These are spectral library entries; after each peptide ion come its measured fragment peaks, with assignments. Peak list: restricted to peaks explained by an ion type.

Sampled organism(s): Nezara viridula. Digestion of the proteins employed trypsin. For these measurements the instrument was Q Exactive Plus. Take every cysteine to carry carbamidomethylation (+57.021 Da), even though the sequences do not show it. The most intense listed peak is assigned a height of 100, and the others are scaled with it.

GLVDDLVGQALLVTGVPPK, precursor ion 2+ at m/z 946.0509
147.112	6	y1
244.166	13	y2
270.181	6	b3
341.218	100	y3
344.146	5	internal-DDL
500.234	6	b5
613.315	9	b6
712.393	7	b7
810.510	7	y8
994.631	9	y10
1179.702	52	y12
1278.763	7	y13
Assignment confidence: very high